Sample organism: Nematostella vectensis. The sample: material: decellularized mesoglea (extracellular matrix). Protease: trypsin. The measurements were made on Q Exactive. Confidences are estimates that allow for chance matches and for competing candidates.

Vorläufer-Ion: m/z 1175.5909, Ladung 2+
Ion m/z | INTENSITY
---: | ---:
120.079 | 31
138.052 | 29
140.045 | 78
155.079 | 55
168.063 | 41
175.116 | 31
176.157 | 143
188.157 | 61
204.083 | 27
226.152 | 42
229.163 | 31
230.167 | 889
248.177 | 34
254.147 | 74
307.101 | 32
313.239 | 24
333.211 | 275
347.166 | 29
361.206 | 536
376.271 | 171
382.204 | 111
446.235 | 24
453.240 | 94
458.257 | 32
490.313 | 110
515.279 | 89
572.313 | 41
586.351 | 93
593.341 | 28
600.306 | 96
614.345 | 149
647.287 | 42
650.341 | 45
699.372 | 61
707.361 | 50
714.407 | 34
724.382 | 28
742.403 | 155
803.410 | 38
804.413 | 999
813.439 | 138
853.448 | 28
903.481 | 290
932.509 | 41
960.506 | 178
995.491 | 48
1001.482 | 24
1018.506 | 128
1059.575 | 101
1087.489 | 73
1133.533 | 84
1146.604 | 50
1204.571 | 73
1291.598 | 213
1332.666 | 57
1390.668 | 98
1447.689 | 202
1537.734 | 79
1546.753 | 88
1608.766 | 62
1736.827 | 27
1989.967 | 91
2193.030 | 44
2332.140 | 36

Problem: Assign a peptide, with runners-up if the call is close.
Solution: [+229.1629]-MPGVQAFVSADDVPGC[+57.0215]NK[+229.1629]
Posterior probability: 0.99
Alternatives: -

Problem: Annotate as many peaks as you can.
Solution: 804.413: y5, 230.167: intact tag, 361.206: b1, 903.481: y6, 333.211: a1, 1291.598: y10, 1447.689: b12, 960.506: b7, 376.271: y1, 742.403: b5, 614.345: b4, 813.439: b6, 1018.506: y7, 382.204: PGVQ internal, 490.313: y2, 1059.575: b8, 1390.668: y11, 600.306: PGVQAF internal, 453.240: PGVQA internal, 586.351: a4, 1989.967: y17, 515.279: b3, 1546.753: b13, 1133.533: y8, 1537.734: y12, 254.147: PGV internal, 1204.571: y9, 1608.766: y13, 1332.666: b11, 155.079: PG internal, 707.361: y4, 1146.604: b9, 995.491: y17²⁺, 650.341: y3, 932.509: a7, 714.407: a5, 458.257: b2, 120.079: imm. F, 347.166: QAF internal, 1736.827: y14, 1001.482: y7-NH3, 446.235: VQAF internal